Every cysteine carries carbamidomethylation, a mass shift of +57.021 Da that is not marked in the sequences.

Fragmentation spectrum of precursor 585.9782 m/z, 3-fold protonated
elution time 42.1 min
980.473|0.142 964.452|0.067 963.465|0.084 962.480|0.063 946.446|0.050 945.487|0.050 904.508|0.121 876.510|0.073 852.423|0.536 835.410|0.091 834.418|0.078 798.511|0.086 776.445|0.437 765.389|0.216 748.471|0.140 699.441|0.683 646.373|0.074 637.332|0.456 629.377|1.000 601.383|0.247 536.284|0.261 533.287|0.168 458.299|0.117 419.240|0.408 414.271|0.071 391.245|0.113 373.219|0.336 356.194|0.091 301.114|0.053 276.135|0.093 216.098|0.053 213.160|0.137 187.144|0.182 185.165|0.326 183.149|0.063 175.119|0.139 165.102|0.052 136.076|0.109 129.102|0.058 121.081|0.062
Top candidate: RYVPLFQSQTYPTR
Assignment confidence: 99%
Other candidates: none close
PTMs: none; Molecular formula: C81H122N22O22; Precursor mass error: +1.3 ppm; Matched intensity: 66%; Bonds covered: 9 of 13; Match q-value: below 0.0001; Protein match: Vacuolar protein sorting-associated protein 35 (SMACR_01064, A0A8S8ZM29); Location: 500-513; Species: Sordaria macrospora; Peptide ends: one end was not made by the enzyme; Order not shown by the fragments: R1-V3, P4-L5, P12-T13
Annotated peaks: 629.38 (b5) | 852.42 (y7) | 637.33 (y5) | 776.45 (b6) | 419.24 (b3) | 373.22 (y3) | 536.28 (y4) | 601.38 (a5) | 765.39 (y6) | 980.47 (y8) | 175.12 (y1) | 904.51 (b7) | 391.25 (a3) | 136.08 (immonium Y) | 276.14 (int FQ) | 356.19 (y3-17) | 834.42 (y7-18) | 876.51 (a7) | 962.48 (y8-18) | 216.10 (int QS)

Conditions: Sample: Sordaria macrospora. Sample details: strain: R19027 (wild type); genotype: wild type; genome: PRJNA391581; material: mycelium; time: 7 days; medium: BMM liquid medium; method: trypsin digestion, pH 8. The enzyme used for digestion was trypsin.